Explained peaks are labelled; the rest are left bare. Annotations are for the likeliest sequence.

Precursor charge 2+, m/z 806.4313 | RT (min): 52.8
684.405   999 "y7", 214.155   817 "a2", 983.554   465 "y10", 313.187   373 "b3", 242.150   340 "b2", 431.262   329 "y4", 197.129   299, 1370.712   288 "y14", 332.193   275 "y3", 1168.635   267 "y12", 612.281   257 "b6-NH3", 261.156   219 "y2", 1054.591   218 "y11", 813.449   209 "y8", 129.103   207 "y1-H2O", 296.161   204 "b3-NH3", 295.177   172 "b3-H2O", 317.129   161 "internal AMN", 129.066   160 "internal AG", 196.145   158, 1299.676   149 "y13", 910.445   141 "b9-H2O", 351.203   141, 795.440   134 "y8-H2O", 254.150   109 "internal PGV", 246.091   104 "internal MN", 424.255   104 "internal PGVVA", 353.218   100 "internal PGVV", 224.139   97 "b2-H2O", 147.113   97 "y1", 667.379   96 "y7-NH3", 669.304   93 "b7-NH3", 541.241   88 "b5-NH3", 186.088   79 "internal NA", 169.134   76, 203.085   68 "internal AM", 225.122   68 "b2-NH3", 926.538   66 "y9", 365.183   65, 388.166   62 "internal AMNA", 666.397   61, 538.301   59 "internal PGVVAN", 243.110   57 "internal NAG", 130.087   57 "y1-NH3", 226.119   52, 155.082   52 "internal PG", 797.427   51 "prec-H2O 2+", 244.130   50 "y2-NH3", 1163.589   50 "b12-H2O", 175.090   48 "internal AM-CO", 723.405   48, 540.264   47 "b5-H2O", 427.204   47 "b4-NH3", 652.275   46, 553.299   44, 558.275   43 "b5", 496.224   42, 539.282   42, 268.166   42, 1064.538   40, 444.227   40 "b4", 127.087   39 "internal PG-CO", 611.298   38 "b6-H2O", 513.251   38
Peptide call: QIAMNAGLEPGVVANK
Estimated confidence: confident
Mods: none; Calculated monoisotopic mass: 1610.8450 Da; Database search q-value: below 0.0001; Residues whose order the peaks leave open: Q1-I2, P10-V12

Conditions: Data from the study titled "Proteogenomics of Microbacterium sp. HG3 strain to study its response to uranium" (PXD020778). Sample species: Microbacterium sp. Sample details: strain: HG3. Peptides were generated by digestion with trypsin. Data were collected on Q Exactive HF.